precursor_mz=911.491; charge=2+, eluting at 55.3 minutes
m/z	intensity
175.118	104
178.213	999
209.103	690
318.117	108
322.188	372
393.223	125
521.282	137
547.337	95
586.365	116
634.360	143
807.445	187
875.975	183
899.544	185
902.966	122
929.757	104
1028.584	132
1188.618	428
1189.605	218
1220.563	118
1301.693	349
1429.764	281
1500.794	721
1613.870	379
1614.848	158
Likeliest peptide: AHIAQLC[Carbamidomethyl]EK[GG]AGLLQR
ID confidence: firm, 99%
Modified residues: carbamidomethylation on C7 and a diglycine remnant of ubiquitin on K9 | Theoretical neutral mass: 1820.9679 Da | Share of listed intensity explained: 72% | Cleavages seen: 10 of 14 | Protein: Clathrin heavy chain 1 (CLTC, Q00610) | Position in protein: 611-625 | Stretches of unproven order: K9-A10, G11-Q14
Annotation: y1 175.118, b2 209.103, b3 322.188, b4 393.223, b5 521.282, y5 586.365, b6 634.360, y13(2+) 807.445, y14(2+) 875.975, y7 899.544, p-NH3(2+) 902.966, y8 1028.584, y9 1188.618, y10 1301.693, y11 1429.764, y12 1500.794, y13 1613.870

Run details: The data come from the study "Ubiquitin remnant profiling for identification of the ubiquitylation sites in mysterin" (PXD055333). Organism: Homo sapiens. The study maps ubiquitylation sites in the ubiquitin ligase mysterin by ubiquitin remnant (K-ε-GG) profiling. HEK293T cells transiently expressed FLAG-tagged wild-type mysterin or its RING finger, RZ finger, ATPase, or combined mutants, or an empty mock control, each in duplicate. Experimental condition: strain: HEK293T; material: cells; genotype: mysterin RING finger and ATPase mutant (H4014N/K2426A/K2775A) overexpression; extract: K-ε-GG ubiquitin remnant peptide enrichment. The digestion used trypsin. MS instrument: Orbitrap Fusion Lumos | fragmentation: HCD.